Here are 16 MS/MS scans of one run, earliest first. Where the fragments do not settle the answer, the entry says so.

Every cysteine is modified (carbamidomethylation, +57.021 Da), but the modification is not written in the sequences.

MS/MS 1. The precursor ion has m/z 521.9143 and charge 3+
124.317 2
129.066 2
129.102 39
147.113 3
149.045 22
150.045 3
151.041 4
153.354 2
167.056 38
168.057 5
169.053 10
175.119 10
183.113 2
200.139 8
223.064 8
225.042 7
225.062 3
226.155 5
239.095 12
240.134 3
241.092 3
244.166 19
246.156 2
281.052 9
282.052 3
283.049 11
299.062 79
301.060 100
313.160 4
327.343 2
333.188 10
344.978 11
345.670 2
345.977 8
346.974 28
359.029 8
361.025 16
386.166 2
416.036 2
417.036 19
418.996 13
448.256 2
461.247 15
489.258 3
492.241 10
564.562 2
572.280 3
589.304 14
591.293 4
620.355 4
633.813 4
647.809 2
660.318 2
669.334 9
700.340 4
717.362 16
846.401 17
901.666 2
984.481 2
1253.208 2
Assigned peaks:
175.119	y1
246.156	y2
333.188	y3
461.247	y4
589.304	y5
717.362	y6
846.401	y7
492.241	y8 2+
200.139	b2
572.280	y5-NH3
700.340	y6-NH3
633.813	y11-H3PO4 2+
669.334	y12-H3PO4 2+
183.113	b2-NH3
620.355	b6-H3PO4
489.258	prec-H3PO4 3+
386.166	internal EQQ
Peptide: KAS(ph)LTHEQQQSAR
Confidence: very likely
Alternatives: KASLT(ph)HEQQQSAR (long shot)
The doubt is over which residue is modified.
Monoisotopic mass: 1562.7202 Da | Matched intensity: 20% | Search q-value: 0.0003 | Source protein: MICOS complex subunit Mic25 (Chchd6, Q91VN4) | Species: Mus musculus | Order not fixed by the main ion series: K1-A2, S3-T5

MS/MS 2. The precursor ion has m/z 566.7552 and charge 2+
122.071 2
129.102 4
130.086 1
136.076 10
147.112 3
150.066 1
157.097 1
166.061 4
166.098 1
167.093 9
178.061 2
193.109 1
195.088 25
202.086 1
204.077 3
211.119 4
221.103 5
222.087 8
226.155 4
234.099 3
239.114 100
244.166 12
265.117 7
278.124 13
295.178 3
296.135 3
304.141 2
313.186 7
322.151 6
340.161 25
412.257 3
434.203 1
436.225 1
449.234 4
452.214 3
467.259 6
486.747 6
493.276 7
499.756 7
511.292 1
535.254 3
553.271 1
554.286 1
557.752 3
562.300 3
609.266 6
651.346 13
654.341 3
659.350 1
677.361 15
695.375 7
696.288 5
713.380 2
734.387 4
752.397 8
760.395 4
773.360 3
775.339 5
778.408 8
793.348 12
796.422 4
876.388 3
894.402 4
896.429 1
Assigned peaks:
147.112	y1
244.166	y2
609.266	y5
696.288	y6
793.348	y7
894.402	y8
239.114	b2
340.161	b3
129.102	y1-H2O
130.086	y1-NH3
226.155	y2-H2O
313.186	y3-H3PO4
511.292	y5-H3PO4
296.135	y5-H2O 2+
695.375	y7-H3PO4
775.339	y7-H2O
796.422	y8-H3PO4
876.388	y8-H2O
221.103	b2-H2O
322.151	b3-H2O
211.119	a2
557.752	prec-H2O 2+
Peptide: THTPSPTS(ph)PK
Confidence: near certain
Monoisotopic mass: 1131.4962 Da | Matched intensity: 52% | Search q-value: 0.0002 | Source protein: Adenylyl cyclase-associated protein 2 (Cap2, Q9CYT6) | Species: Mus musculus | Order not fixed by the main ion series: T1-H2, P6-S8

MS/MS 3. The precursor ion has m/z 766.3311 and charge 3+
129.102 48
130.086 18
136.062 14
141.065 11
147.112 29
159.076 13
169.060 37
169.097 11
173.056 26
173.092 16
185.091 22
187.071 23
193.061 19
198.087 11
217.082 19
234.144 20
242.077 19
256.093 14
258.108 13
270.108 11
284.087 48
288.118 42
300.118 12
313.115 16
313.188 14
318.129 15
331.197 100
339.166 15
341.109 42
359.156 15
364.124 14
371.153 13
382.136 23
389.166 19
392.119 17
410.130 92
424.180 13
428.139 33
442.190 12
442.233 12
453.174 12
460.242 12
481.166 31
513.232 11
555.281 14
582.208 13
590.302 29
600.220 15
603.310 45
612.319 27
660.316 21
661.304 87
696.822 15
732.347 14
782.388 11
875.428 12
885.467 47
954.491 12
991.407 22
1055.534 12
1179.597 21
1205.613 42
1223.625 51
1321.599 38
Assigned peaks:
147.112	y1
234.144	y2
331.197	y3
460.242	y4
660.316	y6
885.467	y8
1321.599	y12
661.304	y12 2+
696.822	y13 2+
732.347	y14 2+
187.071	b2
129.102	y1-H2O
130.086	y1-NH3
313.188	y3-H2O
442.233	y4-H2O
954.491	y9-H3PO4
1055.534	y10-H3PO4
1223.625	y12-H3PO4
612.319	y12-H3PO4 2+
169.060	b2-H2O
284.087	b3-H2O
341.109	b4-H2O
428.139	b5-H2O
600.220	b7-H2O
159.076	a2
169.097	internal AP
173.056	internal GD
173.092	internal AT
185.091	internal PS
217.082	internal TD
258.108	internal DAA
270.108	internal TDA-H2O
288.118	internal TDA
300.118	internal TTD-H2O
318.129	internal TTD
359.156	internal TDAA
389.166	internal ATTD
Peptide: EGDGSATTDAAPATS(ph)PKAEEPSK
Confidence: very likely
Monoisotopic mass: 2295.9744 Da | Matched intensity: 64% | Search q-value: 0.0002 | Source protein: Neuromodulin (Gap43, P06837) | Species: Mus musculus | Order not fixed by the main ion series: E1-G2, D3-D9, P12-S15, P16-K17, A18-E19

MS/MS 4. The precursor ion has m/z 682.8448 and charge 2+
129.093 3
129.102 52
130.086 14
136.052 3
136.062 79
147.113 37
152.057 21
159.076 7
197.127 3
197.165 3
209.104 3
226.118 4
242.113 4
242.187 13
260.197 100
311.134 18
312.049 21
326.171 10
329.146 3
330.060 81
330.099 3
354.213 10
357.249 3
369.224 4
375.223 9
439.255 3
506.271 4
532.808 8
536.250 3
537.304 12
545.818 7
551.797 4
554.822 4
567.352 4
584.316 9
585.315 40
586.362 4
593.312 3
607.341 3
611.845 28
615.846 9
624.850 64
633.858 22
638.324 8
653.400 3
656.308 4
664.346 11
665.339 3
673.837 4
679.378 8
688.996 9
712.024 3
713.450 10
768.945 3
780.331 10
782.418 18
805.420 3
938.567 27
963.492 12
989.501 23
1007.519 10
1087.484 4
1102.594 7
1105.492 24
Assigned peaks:
147.113	y1
260.197	y2
375.223	y3
713.450	y6
938.567	y8
159.076	b2
780.331	b7
1105.492	b10
129.102	y1-H2O
130.086	y1-NH3
242.187	y2-H2O
567.352	y5-H2O
554.822	y10-H3PO4 2+
638.324	y11-H2O 2+
242.113	b3-H2O
329.146	b4-H3PO4
1007.519	b10-H3PO4
1087.484	b10-H2O
633.858	prec-H3PO4 2+
673.837	prec-H2O 2+
326.171	internal PLD
354.213	internal PQK
439.255	internal PLDL
679.378	internal PQKPLD
Peptide: ASTS(ph)PQKPLDLK
Confidence: very likely
Alternatives: AST(ph)SPQKPLDLK (long shot)
The doubt is over which residue is modified.
Monoisotopic mass: 1363.6748 Da | Matched intensity: 42% | Source protein: Nuclear receptor corepressor 2 (Ncor2, Q9WU42) | Species: Mus musculus | Order not fixed by the main ion series: A1-S2, T3-S4, P5-Q6, P8-L9

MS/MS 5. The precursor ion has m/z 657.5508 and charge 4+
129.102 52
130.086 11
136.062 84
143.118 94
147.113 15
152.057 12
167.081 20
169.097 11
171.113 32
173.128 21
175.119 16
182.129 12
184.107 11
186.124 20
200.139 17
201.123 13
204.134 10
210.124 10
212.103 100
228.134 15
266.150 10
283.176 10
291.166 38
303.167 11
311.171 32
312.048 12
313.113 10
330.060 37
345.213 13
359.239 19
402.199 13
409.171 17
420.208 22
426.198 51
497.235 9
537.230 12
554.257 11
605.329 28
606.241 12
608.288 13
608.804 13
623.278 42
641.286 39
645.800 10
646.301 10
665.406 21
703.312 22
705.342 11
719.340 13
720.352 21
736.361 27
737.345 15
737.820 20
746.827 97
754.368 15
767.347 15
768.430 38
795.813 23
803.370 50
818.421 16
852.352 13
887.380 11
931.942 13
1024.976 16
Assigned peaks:
147.113	y1
204.134	y2
291.166	y3
420.208	y4
605.329	y6
303.167	y6 2+
720.352	y7
795.813	y14 2+
852.352	y15 2+
171.113	b2
129.102	y1-H2O
130.086	y1-NH3
186.124	y2-H2O
402.199	y4-H2O
645.800	y12-H3PO4 2+
746.827	y14-H3PO4 2+
803.370	y15-H3PO4 2+
931.942	y18-H3PO4 2+
1024.976	y20-H3PO4 2+
143.118	a2
311.171	internal VPN
426.198	internal PNVD
497.235	internal PNVDA
554.257	internal PNVDAG
646.301	y12-H3PO4 2+ isotope
Peptide: AVPNVDAGSIISDTERS(ph)DDGKESGK
Confidence: toss-up
Alternatives: AVPNVDAGSIISDT(ph)ERSDDGKESGK (toss-up)
The doubt is over which residue is modified.
Source protein: Neurobeachin (Nbea, Q9EPN1) | Species: Mus musculus

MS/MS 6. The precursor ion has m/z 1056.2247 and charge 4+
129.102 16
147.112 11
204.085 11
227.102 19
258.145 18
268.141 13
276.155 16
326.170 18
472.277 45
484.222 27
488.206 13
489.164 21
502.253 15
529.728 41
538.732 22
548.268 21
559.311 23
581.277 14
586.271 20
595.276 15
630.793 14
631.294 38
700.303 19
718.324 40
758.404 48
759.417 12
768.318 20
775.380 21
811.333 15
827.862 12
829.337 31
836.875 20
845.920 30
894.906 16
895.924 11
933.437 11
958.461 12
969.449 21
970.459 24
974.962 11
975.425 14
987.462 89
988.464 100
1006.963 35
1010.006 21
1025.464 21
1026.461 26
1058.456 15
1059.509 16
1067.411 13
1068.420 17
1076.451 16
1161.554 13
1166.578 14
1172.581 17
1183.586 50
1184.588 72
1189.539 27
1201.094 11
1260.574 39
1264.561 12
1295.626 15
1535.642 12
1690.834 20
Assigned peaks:
147.112	y1
276.155	y2
548.268	y5
758.404	y7
894.906	y15 2+
268.141	b2
502.253	b4
631.294	b5
718.324	b6
975.425	b8
488.206	b8 2+
1076.451	b9
538.732	b9 2+
1189.539	b10
595.276	b10 2+
1260.574	b11
630.793	b11 2+
1535.642	b13
768.318	b13 2+
129.102	y1-H2O
258.145	y2-H2O
1690.834	y15-H3PO4
845.920	y15-H3PO4 2+
1006.963	y17-NH3 2+
1010.006	y18-H3PO4 2+
1172.581	y21-H3PO4 2+
1201.094	y22-H3PO4 2+
700.303	b6-H2O
1058.456	b9-H2O
529.728	b9-H2O 2+
586.271	b10-H2O 2+
1161.554	a10
227.102	internal PE
326.170	internal PEV
Peptide: (pyro)-QRPHESPCTLACDTSGPEVSQIPCRPQPQS(ph)PLGSQEK
Confidence: very likely
Monoisotopic mass: 4220.8715 Da | Matched intensity: 48% | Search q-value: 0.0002 | Source protein: BTB/POZ domain-containing protein 8 (Btbd8, D3YUB6) | Species: Mus musculus | Order not fixed by the main ion series: Q1-R2, P3-H4, P7-C8, C12-D13, T14-I22, P23-S30, P31-L32, G33-Q35

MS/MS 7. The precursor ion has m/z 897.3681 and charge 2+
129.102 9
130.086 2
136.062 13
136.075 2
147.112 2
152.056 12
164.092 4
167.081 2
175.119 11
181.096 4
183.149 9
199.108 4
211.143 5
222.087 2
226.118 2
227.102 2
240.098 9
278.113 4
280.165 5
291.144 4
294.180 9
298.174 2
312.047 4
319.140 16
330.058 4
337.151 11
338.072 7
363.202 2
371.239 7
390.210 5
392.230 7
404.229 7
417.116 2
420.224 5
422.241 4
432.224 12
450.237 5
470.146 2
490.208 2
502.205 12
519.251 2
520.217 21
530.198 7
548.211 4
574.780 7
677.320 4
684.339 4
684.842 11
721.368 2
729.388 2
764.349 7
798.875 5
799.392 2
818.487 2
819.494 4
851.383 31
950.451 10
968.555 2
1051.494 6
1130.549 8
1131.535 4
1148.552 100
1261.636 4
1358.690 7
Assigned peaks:
175.119	y1
390.210	y3
519.251	y4
677.320	y6
764.349	y7
851.383	y8
950.451	y9
1051.494	y10
1148.552	y11
574.780	y11 2+
1261.636	y12
1358.690	y13
1130.549	y11-H2O
1131.535	y11-NH3
721.368	y14-H3PO4 2+
338.072	b3-H3PO4
548.211	b5-H3PO4
181.096	internal PT-H2O
183.149	internal PL-CO
199.108	internal PT
211.143	internal PL
280.165	internal PTV-H2O
298.174	internal PTV
Peptide: S(ph)ST(ph)PLPTVSSSAENTR
Confidence: toss-up
Alternatives: SS(ph)T(ph)PLPTVSSSAENTR (toss-up); S(ph)S(ph)TPLPTVSSSAENTR (long shot)
The doubt is over which residue is modified.
Source protein: Lamina-associated polypeptide 2, isoforms alpha/zeta (Tmpo, Q61033) | Species: Mus musculus

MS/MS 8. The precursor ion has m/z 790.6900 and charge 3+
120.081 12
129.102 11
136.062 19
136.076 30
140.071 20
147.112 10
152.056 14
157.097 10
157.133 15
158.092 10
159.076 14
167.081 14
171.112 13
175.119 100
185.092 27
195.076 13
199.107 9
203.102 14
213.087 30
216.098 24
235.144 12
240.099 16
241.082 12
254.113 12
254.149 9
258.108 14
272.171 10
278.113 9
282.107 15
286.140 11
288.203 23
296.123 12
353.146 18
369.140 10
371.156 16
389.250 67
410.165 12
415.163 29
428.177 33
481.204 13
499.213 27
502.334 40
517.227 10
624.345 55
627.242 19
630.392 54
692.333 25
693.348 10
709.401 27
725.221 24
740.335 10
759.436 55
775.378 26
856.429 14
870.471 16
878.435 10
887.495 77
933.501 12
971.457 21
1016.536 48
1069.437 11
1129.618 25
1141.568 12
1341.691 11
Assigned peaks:
175.119	y1
288.203	y2
389.250	y3
502.334	y4
630.392	y5
759.436	y6
887.495	y7
1016.536	y8
1129.618	y9
1341.691	y11
517.227	b6
158.092	y1-NH3
870.471	y7-NH3
878.435	y15-H3PO4 2+
213.087	b2-H2O
371.156	b4-H2O
428.177	b5-H2O
499.213	b6-H2O
203.102	a2
159.076	internal TG
171.112	internal PT-CO
199.107	internal PT
216.098	internal TGG
240.099	internal EQ-H2O
258.108	internal EQ
725.221	internal PTM(ox)S(ph)PD
Peptide: ETTGGAPTM(ox)S(ph)PDLEQEQLTIR
Confidence: very likely
Alternatives: ETTGGAPT(ph)M(ox)SPDLEQEQLTIR (long shot)
The doubt is over which residue is modified.
Monoisotopic mass: 2369.0458 Da | Matched intensity: 56% | Source protein: Reticulon-3 (Rtn3, Q9ES97) | Species: Mus musculus | Order not fixed by the main ion series: E1-A6, P7-S10, P11-D12

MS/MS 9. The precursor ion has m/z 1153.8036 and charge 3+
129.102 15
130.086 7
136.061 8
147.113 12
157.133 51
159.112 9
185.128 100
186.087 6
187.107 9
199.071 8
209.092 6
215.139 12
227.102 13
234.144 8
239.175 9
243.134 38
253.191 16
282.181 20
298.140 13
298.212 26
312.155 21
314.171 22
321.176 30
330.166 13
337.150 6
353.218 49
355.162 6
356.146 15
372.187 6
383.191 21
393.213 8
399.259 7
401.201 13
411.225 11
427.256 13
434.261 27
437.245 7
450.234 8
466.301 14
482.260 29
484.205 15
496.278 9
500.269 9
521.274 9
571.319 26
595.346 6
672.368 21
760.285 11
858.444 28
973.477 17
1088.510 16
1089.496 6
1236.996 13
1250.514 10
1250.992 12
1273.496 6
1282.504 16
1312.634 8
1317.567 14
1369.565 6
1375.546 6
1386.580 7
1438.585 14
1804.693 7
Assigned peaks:
147.113	y1
234.144	y2
321.176	y3
434.261	y4
571.319	y5
672.368	y6
858.444	y7
973.477	y8
1088.510	y9
1317.567	y12
185.128	b2
298.212	b3
427.256	b4
129.102	y1-H2O
130.086	y1-NH3
1386.580	y13-H3PO4
1282.504	y23-H3PO4 2+
496.278	b5-H2O
595.346	b6-H2O
157.133	a2
399.259	a4
159.112	internal SV-CO
186.087	internal GQ
187.107	internal SV
209.092	internal PE-H2O
215.139	internal LE-CO
227.102	internal PE
243.134	internal LE
312.155	internal LES-H2O
314.171	internal ALE
330.166	internal LES
337.150	internal QPE-H2O
355.162	internal QPE
356.146	internal PEE
372.187	internal SVGQ
401.201	internal ALES
484.205	internal QPEE
760.285	internal PEEQM(ox)E
Peptide: IALESVGQPEEQM(ox)ESGNCS(ph)GGDDDWTHLSSK
Confidence: very likely
Alternatives: IALESVGQPEEQM(ox)ES(ph)GNCSGGDDDWTHLSSK (long shot)
The doubt is over which residue is modified.
Monoisotopic mass: 3458.3916 Da | Matched intensity: 68% | Source protein: Sequestosome-1 (Sqstm1, Q64337) | Species: Mus musculus | Order not fixed by the main ion series: I1-A2, S5-S19, G20-D22

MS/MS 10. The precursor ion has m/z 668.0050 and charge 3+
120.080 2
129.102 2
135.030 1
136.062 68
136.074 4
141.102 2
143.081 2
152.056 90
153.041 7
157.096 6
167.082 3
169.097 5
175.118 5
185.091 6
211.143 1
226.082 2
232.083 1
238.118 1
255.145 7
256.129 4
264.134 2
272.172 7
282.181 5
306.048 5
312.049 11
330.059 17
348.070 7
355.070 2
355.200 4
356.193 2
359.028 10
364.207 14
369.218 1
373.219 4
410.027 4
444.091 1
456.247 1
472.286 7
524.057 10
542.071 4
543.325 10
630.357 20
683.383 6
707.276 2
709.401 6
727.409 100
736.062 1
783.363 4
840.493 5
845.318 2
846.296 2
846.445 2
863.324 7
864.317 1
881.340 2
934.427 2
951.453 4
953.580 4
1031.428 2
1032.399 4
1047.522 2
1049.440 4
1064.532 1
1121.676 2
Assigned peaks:
175.118	y1
272.172	y2
373.219	y3
472.286	y4
543.325	y5
630.357	y6
727.409	y7
364.207	y7 2+
840.493	y8
953.580	y9
1121.676	y11
707.276	b6
881.340	b8
255.145	y2-NH3
356.193	y3-NH3
709.401	y7-H2O
355.200	y7-H2O 2+
783.363	b8-H3PO4
863.324	b8-H2O
864.317	b8-NH3
951.453	b10-H3PO4
1031.428	b10-H2O
1032.399	b10-NH3
1064.532	b11-H3PO4
141.102	internal PA-CO
157.096	internal SP-CO
167.082	internal SP-H2O
169.097	internal PA
185.091	internal SP
211.143	internal LP
238.118	internal SPA-H2O
256.129	internal SPA
282.181	internal PAL
456.247	internal PSAVT
Peptide: LNS(ph)PTNSSPALLPSAVTPR
Confidence: likely
Alternatives: LNSPT(ph)NSSPALLPSAVTPR (long shot); LNSPTNSS(ph)PALLPSAVTPR (long shot); LNSPTNS(ph)SPALLPSAVTPR (long shot)
The doubt is over which residue is modified.
Source protein: Regulator of cell cycle RGCC (Rgcc, Q9DBX1) | Species: Mus musculus

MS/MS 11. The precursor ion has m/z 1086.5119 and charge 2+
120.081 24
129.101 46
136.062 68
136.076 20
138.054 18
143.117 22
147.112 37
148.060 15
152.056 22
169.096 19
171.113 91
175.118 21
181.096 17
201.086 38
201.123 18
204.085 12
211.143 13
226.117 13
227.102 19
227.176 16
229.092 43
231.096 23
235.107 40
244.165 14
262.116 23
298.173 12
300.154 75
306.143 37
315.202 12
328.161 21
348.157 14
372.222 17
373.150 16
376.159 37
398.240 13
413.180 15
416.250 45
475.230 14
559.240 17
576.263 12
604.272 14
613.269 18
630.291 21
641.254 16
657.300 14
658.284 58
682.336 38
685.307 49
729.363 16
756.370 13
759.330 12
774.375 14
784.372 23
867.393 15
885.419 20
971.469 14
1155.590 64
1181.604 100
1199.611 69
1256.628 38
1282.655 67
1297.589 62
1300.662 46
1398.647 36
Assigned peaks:
147.112	y1
413.180	y3
1297.589	y11
1398.647	y12
171.113	b2
300.154	b3
774.375	b7
129.101	y1-H2O
315.202	y3-H3PO4
416.250	y4-H3PO4
1199.611	y11-H3PO4
1300.662	y12-H3PO4
657.300	b6-H2O
658.284	b6-NH3
756.370	b7-H2O
143.117	a2
298.173	internal VTP
328.161	internal NNV
348.157	internal AEF
376.159	internal FNN
475.230	internal FNNV
685.307	internal PLSEEE
120.081	imm F
Peptide: VAEFNNVTPLSEEEVTS(ph)VK
Confidence: very likely
Monoisotopic mass: 2171.0035 Da | Matched intensity: 44% | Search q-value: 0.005 | Source protein: Microtubule-associated protein 4 (Map4, P27546) | Species: Mus musculus | Order not fixed by the main ion series: V1-A2, F4-V7, P9-T16, S17-V18

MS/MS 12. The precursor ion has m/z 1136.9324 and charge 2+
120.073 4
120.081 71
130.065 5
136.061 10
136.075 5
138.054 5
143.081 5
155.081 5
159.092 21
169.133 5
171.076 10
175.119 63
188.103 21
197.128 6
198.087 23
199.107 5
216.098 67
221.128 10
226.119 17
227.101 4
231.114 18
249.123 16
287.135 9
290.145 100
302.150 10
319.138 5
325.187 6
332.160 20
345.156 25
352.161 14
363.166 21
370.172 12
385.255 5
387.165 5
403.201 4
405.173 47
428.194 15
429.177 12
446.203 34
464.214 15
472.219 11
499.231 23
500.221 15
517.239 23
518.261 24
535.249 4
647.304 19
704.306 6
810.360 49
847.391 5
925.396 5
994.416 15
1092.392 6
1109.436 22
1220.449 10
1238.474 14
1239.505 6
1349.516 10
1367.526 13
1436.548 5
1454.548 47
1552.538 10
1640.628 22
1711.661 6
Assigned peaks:
175.119	y1
290.145	y2
405.173	y3
518.261	y4
647.304	y5
810.360	y6
925.396	y7
1092.392	y8
1552.538	y12
216.098	b2
363.166	b3
464.214	b4
535.249	b5
387.165	y3-H2O
994.416	y8-H3PO4
1109.436	y9-H3PO4
1238.474	y10-H3PO4
1367.526	y11-H3PO4
1454.548	y12-H3PO4
1640.628	y13-H3PO4
1711.661	y14-H3PO4
198.087	b2-H2O
345.156	b3-H2O
446.203	b4-H2O
517.239	b5-H2O
704.306	b6-NH3
188.103	a2
221.128	internal TF-CO
231.114	internal TF-H2O
249.123	internal TF
120.081	imm F
136.075	imm Y
159.092	imm W
Peptide: NTFTAWSEEDS(ph)DYEIDDR
Confidence: near certain
Monoisotopic mass: 2271.8481 Da | Matched intensity: 75% | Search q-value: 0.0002 | Source protein: La-related protein 1 (Larp1, Q6ZQ58) | Species: Mus musculus | Order not fixed by the main ion series: N1-T2, S7-D10

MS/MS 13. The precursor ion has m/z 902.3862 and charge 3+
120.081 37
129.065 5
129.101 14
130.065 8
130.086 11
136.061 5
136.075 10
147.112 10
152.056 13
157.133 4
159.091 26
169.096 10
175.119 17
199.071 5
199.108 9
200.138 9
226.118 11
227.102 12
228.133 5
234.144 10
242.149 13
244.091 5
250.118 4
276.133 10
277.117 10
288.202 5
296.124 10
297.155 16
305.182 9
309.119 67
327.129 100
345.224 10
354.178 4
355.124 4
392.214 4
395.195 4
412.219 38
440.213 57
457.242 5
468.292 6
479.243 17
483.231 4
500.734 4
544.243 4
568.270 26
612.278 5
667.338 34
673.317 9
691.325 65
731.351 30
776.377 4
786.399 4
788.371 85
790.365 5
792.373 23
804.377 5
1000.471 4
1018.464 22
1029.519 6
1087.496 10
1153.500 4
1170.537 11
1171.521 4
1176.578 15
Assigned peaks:
147.112	y1
234.144	y2
305.182	y3
392.214	y4
479.243	y5
691.325	y7
792.373	y8
1018.464	y10
457.242	b4
129.101	y1-H2O
130.086	y1-NH3
673.317	y7-H2O
500.734	y10-H2O 2+
1087.496	y11-H3PO4
544.243	y11-H3PO4 2+
199.071	b2-NH3
327.129	b3-NH3
440.213	b4-NH3
568.270	b5-NH3
667.338	b6-NH3
129.065	internal GA
199.108	internal TP
200.138	internal QV-CO
227.102	internal PE
228.133	internal QV
242.149	internal QI
244.091	internal DGA
277.117	internal FE
120.081	imm F
Peptide: QSQIQVFEDGADTTS(ph)PETPDSSASK
Confidence: very likely
Monoisotopic mass: 2704.1389 Da | Matched intensity: 54% | Source protein: Dynactin subunit 1 (Dctn1, O08788) | Species: Mus musculus | Order not fixed by the main ion series: Q1-I4, Q5-S15, P16-E17, P19-D20

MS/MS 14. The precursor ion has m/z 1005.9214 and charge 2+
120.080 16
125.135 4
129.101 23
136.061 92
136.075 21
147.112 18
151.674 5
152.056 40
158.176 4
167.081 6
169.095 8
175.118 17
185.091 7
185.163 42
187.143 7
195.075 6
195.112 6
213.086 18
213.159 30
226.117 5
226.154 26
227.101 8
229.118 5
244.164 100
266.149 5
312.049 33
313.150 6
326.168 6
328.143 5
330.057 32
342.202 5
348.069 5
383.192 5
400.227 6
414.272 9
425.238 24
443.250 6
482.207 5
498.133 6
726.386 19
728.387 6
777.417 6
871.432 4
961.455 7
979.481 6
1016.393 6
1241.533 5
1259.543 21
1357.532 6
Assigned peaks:
147.112	y1
244.164	y2
414.272	y4
777.417	y7
213.159	b2
342.202	b3
443.250	b4
129.101	y1-H2O
226.154	y2-H2O
961.455	y9-H3PO4
1357.532	y12-H3PO4
425.238	b4-H2O
185.163	a2
120.080	imm F
Peptide: IVETINS(ph)DS(ph)DSEFGIPK
Confidence: very likely
Alternatives: IVETINS(ph)DSDS(ph)EFGIPK (long shot)
The doubt is over which residue is modified.
Monoisotopic mass: 2009.8272 Da | Matched intensity: 42% | Source protein: DNA topoisomerase 2-beta (Top2b, Q64511) | Species: Mus musculus | Order not fixed by the main ion series: I1-V2, I5-D10, S11-F13, G14-I15

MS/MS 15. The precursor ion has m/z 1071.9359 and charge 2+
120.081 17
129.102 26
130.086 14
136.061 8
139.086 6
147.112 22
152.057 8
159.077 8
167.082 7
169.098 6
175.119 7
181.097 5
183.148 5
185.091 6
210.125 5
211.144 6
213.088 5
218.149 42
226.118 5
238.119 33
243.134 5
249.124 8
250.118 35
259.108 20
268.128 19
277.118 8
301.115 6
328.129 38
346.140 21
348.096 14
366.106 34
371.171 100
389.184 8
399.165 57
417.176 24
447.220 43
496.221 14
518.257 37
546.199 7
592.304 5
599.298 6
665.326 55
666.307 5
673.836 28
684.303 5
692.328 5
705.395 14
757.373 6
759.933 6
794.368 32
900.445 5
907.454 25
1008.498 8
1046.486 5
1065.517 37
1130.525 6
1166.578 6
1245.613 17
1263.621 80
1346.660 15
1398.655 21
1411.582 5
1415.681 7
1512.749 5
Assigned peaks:
147.112	y1
218.149	y2
447.220	y5
518.257	y6
665.326	y7
794.368	y8
907.454	y9
1008.498	y10
1065.517	y11
1166.578	y12
1263.621	y13
277.118	b2
129.102	y1-H2O
130.086	y1-NH3
1245.613	y13-H2O
1346.660	y14-H3PO4
673.836	y14-H3PO4 2+
259.108	b2-H2O
346.140	b3-H3PO4
417.176	b4-H3PO4
249.124	a2
159.077	internal TG
167.082	internal PS-H2O
169.098	internal AP
185.091	internal PS
243.134	internal LE
301.115	internal AGGD
348.096	internal PST(ph)-H2O
366.106	internal PST(ph)
120.081	imm F
Peptide: EFS(ph)APST(ph)PTGTLEFAGGDAK
Confidence: very likely
Monoisotopic mass: 2141.8596 Da | Matched intensity: 58% | Source protein: AHNAK nucleoprotein (Ahnak, E9Q616) | Species: Mus musculus | Order not fixed by the main ion series: E1-F2, S3-T7, G16-D18

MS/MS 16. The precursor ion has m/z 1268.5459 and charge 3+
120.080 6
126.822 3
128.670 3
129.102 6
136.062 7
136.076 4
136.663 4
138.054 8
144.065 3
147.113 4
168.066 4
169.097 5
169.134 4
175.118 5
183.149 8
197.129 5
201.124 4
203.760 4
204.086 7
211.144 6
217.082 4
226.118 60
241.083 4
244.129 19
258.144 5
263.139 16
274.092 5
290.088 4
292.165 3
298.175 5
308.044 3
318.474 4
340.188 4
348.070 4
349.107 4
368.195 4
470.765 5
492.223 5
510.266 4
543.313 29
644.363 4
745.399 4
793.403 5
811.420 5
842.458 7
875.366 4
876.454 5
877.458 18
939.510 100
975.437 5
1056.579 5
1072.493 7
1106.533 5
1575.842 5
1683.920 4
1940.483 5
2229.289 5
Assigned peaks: no ion series assigned
Peptide: unidentified

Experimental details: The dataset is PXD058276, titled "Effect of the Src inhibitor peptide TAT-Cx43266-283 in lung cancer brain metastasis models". Taxon: Mus musculus. Lysis in 8 M urea/HEPES with phosphatase inhibitors, reduction with DTT, alkylation with iodoacetamide, immobilized trypsin digestion, AssayMAP Bravo desalting and TiO2 phosphopeptide enrichment; LC-MS/MS on a Q Exactive. Recorded for this sample: extract: phosphopeptides (titanium dioxide enrichment). Proteins were cut into peptides with trypsin. The instrument in this experiment was Q Exactive.